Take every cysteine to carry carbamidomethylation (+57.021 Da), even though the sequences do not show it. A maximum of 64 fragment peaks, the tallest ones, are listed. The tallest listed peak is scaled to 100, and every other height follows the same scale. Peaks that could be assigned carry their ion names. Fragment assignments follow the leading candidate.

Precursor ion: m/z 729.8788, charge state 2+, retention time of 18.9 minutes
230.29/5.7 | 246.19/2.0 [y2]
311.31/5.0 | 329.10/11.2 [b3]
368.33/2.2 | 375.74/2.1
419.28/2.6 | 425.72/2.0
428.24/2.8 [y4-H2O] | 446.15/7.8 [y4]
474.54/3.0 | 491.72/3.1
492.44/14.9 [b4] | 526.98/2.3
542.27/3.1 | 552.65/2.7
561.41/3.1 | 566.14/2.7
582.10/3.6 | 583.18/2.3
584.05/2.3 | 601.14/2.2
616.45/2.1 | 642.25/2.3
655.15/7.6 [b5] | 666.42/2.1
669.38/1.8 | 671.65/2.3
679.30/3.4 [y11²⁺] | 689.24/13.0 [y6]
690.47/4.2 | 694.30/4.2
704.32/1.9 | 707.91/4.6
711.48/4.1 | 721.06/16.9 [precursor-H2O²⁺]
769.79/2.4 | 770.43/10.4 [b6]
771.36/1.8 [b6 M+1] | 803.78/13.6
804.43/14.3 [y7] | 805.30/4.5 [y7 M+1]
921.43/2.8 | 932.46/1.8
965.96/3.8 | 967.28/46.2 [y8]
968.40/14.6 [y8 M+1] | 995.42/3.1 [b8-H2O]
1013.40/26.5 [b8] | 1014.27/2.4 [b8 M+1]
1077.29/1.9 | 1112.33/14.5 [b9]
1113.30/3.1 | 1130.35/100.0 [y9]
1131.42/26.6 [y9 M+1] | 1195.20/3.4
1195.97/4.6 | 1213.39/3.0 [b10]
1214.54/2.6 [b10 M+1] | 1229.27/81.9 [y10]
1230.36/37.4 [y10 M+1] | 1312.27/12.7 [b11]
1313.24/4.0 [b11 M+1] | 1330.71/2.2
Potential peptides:
- TKVYYDQDVTVK [almost certain, 99%]
Mods: none | Molecular formula: C66H103N15O22 | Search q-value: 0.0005 | Source protein: Ketol-acid reductoisomerase (NADP(+)) (ilvC, A0A2T5IKW6) | Residues: 2-13 | Protein's organism: Trichococcus patagoniensis | Observed mass: 1457.743 Da

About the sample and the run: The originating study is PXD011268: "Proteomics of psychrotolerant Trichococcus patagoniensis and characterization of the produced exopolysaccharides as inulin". The sample under study is from Trichococcus patagoniensis. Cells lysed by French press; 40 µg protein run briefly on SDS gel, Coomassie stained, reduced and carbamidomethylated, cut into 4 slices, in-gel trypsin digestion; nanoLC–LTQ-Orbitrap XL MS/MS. Sample conditions: strain: DSM 18806T; material: cells; treatment: growth at 30 °C; extract: French press lysate, in-gel tryptic digest; fraction: gel slice b. Protein cleavage by trypsin. The method of fragmentation was CID. MS2 resolution: low (0.5 m/z tolerance).